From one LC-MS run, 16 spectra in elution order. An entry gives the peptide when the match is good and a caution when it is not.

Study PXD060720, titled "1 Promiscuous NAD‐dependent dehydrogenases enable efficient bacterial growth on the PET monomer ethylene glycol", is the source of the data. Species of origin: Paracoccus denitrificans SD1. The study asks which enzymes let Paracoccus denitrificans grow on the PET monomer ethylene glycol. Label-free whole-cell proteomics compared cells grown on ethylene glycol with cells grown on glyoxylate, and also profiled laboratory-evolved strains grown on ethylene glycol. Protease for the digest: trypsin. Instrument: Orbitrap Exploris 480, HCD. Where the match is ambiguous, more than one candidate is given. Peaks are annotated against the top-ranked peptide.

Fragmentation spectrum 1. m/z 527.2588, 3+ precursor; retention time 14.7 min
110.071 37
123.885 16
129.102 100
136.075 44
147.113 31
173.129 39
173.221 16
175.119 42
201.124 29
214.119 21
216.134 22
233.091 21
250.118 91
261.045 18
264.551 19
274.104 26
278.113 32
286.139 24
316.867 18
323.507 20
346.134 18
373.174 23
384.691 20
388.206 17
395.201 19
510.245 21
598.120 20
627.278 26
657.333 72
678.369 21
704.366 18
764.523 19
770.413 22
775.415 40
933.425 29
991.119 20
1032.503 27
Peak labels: no ion series assigned
Sequence: none found
Precursor neutral mass: 1578.755 Da

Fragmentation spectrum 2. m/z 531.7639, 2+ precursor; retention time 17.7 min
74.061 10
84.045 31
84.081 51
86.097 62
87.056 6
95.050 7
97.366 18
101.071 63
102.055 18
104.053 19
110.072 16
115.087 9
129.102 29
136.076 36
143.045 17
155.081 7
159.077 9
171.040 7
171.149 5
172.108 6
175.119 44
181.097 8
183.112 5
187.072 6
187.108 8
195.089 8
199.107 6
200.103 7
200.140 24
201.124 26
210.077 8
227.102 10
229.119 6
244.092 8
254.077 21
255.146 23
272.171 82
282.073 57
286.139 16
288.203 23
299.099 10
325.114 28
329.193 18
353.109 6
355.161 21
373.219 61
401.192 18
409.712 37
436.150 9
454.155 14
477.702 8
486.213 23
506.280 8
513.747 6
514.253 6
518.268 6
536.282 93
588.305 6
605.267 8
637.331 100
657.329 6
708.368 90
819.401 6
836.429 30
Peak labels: no ion series assigned
Sequence: no reliable match
Precursor neutral mass: 1061.513 Da

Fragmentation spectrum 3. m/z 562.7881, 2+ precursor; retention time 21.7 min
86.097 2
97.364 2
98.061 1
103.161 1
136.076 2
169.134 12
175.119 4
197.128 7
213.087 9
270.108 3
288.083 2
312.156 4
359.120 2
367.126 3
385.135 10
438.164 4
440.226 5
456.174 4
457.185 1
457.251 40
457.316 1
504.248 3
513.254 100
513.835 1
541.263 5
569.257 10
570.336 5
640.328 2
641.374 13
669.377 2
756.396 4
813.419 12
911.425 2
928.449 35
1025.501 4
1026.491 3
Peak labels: no ion series assigned
Sequence: none found
Precursor neutral mass: 1123.562 Da

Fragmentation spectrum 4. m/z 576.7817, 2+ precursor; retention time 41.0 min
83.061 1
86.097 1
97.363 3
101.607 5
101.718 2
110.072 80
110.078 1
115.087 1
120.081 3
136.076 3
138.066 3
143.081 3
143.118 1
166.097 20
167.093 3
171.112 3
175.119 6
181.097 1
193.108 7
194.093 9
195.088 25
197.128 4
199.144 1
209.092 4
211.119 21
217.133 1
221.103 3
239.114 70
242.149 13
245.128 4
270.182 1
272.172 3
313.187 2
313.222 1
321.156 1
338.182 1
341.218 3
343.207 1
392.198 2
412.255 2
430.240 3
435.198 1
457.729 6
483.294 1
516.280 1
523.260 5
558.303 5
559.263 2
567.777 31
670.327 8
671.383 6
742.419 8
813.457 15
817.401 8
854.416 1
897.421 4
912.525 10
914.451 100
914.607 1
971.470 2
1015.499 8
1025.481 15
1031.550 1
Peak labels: no ion series assigned
Sequence: no reliable match
Precursor neutral mass: 1151.549 Da
Some peaks fit a peptide that may have been co-isolated: AAVVAALQSAPR, charge 2, m/z 577.34; its peaks: b2 143.08, y1 175.12, b3 242.15, y2 272.17, b4 341.22, y3 343.21, b5 412.26, y4 430.24, b6 483.29, y5 558.30, y6 671.38, y7 742.42, y8 813.46, y9 912.53

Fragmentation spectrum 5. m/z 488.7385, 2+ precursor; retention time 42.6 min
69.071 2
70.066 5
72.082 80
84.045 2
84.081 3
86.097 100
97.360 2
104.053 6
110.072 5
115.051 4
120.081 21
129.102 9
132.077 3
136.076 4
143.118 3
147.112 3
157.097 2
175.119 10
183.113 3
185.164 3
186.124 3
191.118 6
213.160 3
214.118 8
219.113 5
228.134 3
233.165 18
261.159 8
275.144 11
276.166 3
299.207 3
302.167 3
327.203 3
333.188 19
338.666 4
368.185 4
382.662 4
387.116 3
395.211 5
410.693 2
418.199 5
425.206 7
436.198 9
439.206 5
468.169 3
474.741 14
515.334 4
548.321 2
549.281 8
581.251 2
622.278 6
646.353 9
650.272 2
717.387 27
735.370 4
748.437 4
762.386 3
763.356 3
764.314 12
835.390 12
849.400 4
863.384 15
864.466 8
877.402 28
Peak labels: no ion series assigned
Sequence: none found
Precursor neutral mass: 975.462 Da

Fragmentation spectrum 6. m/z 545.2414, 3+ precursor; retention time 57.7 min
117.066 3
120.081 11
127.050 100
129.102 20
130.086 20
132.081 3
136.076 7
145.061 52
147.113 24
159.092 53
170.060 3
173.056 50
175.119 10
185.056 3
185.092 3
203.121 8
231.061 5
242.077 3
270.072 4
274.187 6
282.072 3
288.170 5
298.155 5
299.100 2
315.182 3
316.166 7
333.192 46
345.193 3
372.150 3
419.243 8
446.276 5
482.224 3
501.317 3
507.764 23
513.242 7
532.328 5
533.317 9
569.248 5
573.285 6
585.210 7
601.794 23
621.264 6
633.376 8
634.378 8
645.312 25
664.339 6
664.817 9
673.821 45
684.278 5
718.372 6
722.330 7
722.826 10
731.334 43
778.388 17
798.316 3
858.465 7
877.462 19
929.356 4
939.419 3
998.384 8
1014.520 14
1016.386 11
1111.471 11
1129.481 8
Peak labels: no ion series assigned
Sequence: not identified
Precursor neutral mass: 1632.702 Da

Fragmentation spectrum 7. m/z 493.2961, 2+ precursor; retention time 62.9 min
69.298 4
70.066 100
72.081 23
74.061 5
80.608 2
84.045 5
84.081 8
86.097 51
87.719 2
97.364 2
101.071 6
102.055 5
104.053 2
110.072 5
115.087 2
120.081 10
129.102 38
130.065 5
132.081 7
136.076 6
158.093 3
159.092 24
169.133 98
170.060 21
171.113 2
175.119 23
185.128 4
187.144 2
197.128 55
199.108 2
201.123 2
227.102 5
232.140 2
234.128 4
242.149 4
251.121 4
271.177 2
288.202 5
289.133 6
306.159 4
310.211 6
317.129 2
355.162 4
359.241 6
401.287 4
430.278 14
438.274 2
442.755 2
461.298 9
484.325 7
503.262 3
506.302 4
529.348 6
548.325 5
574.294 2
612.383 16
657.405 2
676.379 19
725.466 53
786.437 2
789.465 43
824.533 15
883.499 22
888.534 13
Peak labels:
- y1, 175.12
- y2, 288.20
- y3, 401.29
- y4, 548.33
- y5, 676.38
- y6, 789.47
- y7, 888.53
- b2, 197.13
- b3, 310.21
- b4, 438.27
- y1-17, 158.09
- y2-17, 271.18
- y4-64, 484.33
- y5-64, 612.38
- y6-64, 725.47
- y7-64, 824.53
- a2, 169.13
- parent-64^2, 461.30
- LQ internal, 242.15
- imm P, 70.07
- imm V, 72.08
- imm Q-17, 84.05
- imm L/I, 86.10
- imm Q, 101.07
- imm M, 104.05
Sequence: PVLQM[Oxidation]ILR (90%)
Mods: oxidation on M5
Share of listed intensity explained: 69%
Precursor neutral mass: 984.578 Da

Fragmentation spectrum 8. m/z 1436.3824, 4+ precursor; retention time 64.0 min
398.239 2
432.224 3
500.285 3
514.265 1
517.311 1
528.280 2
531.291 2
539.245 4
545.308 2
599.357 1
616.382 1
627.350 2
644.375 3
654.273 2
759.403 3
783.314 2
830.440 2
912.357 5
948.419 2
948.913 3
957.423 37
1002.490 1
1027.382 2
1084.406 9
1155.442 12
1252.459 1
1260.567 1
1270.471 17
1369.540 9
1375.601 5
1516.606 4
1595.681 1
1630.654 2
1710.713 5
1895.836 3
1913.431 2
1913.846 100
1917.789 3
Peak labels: no ion series assigned
Sequence: unknown
Precursor neutral mass: 5741.500 Da

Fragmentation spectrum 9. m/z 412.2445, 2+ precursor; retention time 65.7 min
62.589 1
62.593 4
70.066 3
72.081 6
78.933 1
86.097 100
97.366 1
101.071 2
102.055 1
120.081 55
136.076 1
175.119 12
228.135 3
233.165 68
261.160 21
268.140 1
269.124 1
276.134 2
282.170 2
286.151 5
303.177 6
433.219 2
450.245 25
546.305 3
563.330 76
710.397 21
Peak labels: no ion series assigned
Sequence: unknown
Precursor neutral mass: 822.474 Da

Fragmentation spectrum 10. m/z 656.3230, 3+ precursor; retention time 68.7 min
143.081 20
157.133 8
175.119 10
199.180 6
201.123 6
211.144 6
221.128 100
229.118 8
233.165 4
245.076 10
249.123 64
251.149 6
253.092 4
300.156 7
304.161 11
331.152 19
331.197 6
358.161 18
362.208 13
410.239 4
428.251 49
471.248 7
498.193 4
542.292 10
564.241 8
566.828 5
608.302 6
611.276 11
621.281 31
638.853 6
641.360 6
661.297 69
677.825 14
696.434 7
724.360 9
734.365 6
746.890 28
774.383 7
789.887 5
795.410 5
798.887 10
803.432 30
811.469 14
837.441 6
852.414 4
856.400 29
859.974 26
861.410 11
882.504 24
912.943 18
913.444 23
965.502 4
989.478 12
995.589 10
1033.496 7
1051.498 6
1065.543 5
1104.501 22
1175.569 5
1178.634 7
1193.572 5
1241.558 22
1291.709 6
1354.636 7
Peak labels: no ion series assigned
Sequence: not identified
Precursor neutral mass: 1965.947 Da
Some peaks fit a peptide that may have been co-isolated: TFILSESGHIAGIVNPPSK, charge 3, m/z 656.36; its peaks: b2 249.12, y3 331.20, b3 362.21, y4 428.25, y5 542.29, y6 641.36, y8 811.47, y9 882.50, y10 995.59

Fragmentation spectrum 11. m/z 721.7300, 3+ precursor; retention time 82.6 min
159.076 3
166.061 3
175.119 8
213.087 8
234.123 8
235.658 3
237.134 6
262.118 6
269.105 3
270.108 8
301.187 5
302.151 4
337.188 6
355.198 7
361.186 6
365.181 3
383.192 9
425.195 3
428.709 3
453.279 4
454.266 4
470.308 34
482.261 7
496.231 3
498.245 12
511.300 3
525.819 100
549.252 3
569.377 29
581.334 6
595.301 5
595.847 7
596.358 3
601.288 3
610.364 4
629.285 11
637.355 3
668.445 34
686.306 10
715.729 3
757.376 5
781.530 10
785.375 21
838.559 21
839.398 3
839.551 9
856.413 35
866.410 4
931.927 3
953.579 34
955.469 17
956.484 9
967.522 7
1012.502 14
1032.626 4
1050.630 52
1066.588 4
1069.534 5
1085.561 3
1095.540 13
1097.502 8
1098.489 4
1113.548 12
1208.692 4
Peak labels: no ion series assigned
Sequence: no confident match
Precursor neutral mass: 2162.168 Da
Some peaks fit a peptide that may have been co-isolated: NFVHMGVAVGTPNGLVVPVVR, charge 3, m/z 721.40; its peaks: y1 175.12, b2 262.12, b3 361.19, y4 470.31, b4 498.25, y5 569.38, b5 629.29, y6 668.45, b6 686.31, y7 781.53, b7 785.38, b8 856.41, b10 1012.50, b11 1113.55

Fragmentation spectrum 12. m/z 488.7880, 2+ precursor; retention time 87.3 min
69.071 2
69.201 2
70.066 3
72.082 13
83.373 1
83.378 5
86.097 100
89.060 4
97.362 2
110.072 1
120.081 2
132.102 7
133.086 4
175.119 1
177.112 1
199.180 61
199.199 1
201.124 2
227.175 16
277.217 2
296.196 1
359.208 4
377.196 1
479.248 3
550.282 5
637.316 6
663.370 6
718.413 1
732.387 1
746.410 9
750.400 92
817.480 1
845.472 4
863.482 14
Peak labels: no ion series assigned
Sequence: no confident match
Precursor neutral mass: 975.561 Da

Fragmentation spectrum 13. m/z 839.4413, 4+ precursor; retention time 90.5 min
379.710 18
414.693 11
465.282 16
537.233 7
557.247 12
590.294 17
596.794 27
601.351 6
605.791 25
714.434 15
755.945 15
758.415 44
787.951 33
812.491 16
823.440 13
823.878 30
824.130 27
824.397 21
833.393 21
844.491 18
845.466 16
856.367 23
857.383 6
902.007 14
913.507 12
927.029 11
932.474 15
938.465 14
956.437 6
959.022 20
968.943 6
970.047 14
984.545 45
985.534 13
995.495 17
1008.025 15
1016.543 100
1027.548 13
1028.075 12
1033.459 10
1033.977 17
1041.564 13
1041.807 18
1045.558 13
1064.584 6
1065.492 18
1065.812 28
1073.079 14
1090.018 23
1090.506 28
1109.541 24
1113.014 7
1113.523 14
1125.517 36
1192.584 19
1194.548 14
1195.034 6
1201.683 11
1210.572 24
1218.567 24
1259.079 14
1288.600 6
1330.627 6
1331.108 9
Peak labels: no ion series assigned
Sequence: no peptide assigned
Precursor neutral mass: 3353.736 Da

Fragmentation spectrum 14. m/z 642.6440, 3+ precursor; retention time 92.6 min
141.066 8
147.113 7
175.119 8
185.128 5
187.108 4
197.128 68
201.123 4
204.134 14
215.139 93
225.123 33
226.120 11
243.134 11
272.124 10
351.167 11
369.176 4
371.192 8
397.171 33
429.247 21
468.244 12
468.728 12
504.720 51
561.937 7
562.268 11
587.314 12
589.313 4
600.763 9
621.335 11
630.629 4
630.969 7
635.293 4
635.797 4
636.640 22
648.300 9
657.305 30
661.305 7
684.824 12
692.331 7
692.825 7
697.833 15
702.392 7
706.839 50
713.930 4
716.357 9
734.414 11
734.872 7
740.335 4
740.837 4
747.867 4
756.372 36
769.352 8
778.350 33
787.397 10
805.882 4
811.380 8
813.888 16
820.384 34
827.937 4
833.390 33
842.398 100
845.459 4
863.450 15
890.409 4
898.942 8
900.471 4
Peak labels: no ion series assigned
Sequence: none found
Precursor neutral mass: 1924.910 Da

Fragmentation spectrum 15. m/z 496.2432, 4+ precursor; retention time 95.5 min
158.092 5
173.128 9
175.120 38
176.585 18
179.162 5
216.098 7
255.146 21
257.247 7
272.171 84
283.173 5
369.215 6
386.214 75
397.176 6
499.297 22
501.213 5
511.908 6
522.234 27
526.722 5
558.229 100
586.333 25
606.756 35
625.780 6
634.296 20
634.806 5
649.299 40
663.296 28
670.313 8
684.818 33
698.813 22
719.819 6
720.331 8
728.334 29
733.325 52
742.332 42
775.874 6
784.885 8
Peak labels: no ion series assigned
Sequence: unknown
Precursor neutral mass: 1980.944 Da

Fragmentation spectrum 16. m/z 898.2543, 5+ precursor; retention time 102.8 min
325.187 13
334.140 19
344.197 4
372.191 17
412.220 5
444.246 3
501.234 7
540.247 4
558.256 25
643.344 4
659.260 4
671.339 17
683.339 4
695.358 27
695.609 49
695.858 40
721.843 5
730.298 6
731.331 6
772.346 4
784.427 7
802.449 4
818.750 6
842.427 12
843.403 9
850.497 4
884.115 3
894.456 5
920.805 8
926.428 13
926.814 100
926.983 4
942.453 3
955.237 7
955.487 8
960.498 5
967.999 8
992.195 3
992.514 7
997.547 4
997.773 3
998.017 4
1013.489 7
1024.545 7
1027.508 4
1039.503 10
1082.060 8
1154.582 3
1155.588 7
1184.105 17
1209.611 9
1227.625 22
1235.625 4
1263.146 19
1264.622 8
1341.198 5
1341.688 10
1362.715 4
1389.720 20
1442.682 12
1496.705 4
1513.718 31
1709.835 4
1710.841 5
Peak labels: no ion series assigned
Sequence: unassigned
Precursor neutral mass: 4486.235 Da